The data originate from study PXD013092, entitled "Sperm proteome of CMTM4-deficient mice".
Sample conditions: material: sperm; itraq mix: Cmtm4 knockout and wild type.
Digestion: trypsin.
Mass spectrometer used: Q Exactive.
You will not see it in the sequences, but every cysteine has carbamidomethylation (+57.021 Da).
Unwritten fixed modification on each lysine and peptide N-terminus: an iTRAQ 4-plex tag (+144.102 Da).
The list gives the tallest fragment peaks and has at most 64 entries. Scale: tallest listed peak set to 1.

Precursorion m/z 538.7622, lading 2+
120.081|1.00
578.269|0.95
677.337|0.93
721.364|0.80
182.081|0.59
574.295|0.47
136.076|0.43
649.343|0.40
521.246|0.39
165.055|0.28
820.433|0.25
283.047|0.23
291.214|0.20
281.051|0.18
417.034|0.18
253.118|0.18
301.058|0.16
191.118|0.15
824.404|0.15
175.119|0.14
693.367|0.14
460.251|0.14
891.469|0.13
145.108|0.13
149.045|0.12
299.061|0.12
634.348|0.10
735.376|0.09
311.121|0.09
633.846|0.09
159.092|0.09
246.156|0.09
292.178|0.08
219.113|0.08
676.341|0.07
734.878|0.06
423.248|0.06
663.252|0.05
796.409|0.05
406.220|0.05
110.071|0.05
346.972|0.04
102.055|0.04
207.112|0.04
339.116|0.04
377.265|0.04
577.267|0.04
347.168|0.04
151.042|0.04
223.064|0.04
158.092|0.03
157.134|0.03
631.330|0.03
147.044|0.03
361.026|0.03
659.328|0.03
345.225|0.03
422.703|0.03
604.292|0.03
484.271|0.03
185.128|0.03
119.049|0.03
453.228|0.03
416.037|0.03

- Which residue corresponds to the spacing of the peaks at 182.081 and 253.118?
  The gap comes to 71.037. The residue that fits is alanine (A), residue mass 71.037.

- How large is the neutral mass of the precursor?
  From (m/z − 1.00728) × 2 we get 1075.510 Da.

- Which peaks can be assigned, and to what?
  182.081	y1 +Y
253.118	y2 +A
292.178	b1 +F
406.220	b2 +N
521.246	b3 +D
578.269	b4 +G
677.337	b5 +V
824.404	b6 +F
659.328	b5-H2O
649.343	a5
796.409	a6
191.118	int. FA-CO
219.113	int. FA
120.081	F immonium
136.076	Y immonium
145.108	tag ion

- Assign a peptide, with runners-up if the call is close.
  FNDGVFAY, probability 0.99

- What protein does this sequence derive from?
  Calicin (Ccin, Q8CDE2), residues 293 to 300.